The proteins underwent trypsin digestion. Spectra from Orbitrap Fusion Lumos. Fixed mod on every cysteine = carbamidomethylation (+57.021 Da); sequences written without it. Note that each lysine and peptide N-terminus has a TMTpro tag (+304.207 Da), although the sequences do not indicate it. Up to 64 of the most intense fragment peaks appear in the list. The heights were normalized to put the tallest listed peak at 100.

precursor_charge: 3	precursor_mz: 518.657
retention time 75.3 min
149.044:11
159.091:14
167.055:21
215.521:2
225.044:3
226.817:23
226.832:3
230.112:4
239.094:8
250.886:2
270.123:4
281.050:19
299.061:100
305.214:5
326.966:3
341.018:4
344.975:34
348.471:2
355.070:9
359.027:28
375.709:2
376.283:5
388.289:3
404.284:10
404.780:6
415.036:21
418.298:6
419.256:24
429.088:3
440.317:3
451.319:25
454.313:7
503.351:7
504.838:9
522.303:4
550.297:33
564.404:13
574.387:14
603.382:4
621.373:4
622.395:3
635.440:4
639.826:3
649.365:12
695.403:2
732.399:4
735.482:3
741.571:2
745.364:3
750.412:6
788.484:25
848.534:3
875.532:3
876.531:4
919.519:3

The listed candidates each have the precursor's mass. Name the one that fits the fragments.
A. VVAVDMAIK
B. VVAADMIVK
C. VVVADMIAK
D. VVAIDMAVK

Answer: A
Compare the matched b and y ions: 8 for A, 4 for B, 6 for C and 4 for D.

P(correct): 99%
Peak assignments:
305.214 intact tag
376.283 a(1)
404.284 b(1)
451.319 y(1)
503.351 b(2)
564.404 y(2)
574.387 b(3)
635.440 y(3)
788.484 b(5)
919.519 b(6)